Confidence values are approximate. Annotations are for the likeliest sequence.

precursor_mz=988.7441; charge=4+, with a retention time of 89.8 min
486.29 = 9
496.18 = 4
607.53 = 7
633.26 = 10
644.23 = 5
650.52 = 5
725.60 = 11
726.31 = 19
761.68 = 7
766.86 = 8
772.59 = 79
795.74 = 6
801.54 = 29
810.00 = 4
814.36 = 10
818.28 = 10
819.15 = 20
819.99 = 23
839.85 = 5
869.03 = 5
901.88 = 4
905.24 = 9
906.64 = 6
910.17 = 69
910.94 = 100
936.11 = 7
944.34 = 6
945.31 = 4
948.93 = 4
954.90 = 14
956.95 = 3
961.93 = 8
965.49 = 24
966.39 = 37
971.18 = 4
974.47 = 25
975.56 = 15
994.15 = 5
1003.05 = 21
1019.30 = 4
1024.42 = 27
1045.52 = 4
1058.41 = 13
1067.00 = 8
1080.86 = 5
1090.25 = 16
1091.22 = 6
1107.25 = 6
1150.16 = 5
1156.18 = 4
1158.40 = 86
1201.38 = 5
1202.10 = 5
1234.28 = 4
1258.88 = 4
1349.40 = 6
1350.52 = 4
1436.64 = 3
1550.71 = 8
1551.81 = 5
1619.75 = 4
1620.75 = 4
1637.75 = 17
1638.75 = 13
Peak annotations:
y5: 814.36
y11²⁺: 726.31
y15²⁺: 910.94
y16²⁺: 974.47
y17²⁺: 1024.42
y18²⁺: 1080.86
y20²⁺: 1158.40
y20³⁺: 772.59
y21³⁺: 801.54
y26³⁺: 954.90
b3: 486.29
b4: 633.26
b6: 818.28
b7: 905.24
b9: 1019.30
b10: 1090.25
b12: 1234.28
b13: 1349.40
b14: 1436.64
b15: 1550.71
b16: 1637.75
b16²⁺: 819.15
b20²⁺: 1003.05
b21²⁺: 1067.00
b21-H2O²⁺ or b21-NH3²⁺: 1058.41
b10+i: 1091.22
b13+i: 1350.52
b15+i: 1551.81
b16+i: 1638.75
Potential peptides: {"[TMT6plex]-NAAFGQSGGAGSDSNSPGNVQPNSAPSVESHPVLEK[TMT6plex]": "near certain"}
Precursor error: +1.8 ppm; Bonds covered: 17 of 35; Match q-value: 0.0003

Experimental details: The sample originates from Homo sapiens. Conditions of this sample: run type: fraction series; material: hiPSC-derived pancreatic endocrine cells and adult pancreatic islets (mixed in TMT pool); extract: basic pH reversed-phase peptide fraction. The peptides result from digestion with trypsin. Spectra were acquired by CID fragmentation; the instrument was Orbitrap Fusion. Fragment tolerance: 0.5 m/z.